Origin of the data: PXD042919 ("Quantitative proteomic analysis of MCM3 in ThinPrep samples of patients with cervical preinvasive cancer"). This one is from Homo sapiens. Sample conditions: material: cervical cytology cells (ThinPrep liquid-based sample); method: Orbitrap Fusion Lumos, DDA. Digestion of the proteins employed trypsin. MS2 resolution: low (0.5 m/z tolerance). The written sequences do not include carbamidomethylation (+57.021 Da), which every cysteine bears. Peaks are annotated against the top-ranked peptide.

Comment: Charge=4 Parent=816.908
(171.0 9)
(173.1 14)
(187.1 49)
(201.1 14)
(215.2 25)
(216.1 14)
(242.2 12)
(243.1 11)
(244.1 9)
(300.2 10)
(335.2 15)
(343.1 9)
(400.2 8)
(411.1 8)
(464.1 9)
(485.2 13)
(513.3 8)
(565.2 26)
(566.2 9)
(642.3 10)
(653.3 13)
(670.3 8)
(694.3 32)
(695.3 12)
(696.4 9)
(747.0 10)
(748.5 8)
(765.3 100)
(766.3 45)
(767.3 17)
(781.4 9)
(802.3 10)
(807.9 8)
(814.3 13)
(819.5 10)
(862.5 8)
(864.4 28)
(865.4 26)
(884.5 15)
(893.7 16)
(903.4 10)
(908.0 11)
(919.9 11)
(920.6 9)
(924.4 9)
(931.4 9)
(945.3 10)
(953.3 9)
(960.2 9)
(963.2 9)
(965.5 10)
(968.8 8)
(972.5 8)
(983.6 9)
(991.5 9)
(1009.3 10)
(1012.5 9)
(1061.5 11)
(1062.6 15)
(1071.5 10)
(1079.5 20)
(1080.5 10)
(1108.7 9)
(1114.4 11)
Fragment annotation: a2+ 187.1; b2+ 215.2; y2+ 335.2; b3+ 343.1; b4+ 400.2; y3+ 464.1; b5+ 513.3; y4+ 565.2; y4+ M+1 566.2; b6+ 642.3; y5+ 694.3; y5+ M+1 695.3; y6+ 765.3; y6+ M+1 766.3; y7+ 864.4; b8+ 884.5; y17++ 963.2; y8+ 965.5; b18++ 972.5; y9-H2O+ or y19-H2O++ 1061.5; y9+ 1079.5; y9+ M+1 1080.5
Possible identities: {"TLQGLEIELQSQLSM[+15.9949]KAGLENTVAETECR": "high, 99%"}
Mods: oxidation on M15; Chemical formula: C135H230N38O51S2; Explained intensity: 51%; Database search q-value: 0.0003; Protein: Keratin, type I cytoskeletal 13 (KRT13, P13646); Protein positions: 327-355; Species: Homo sapiens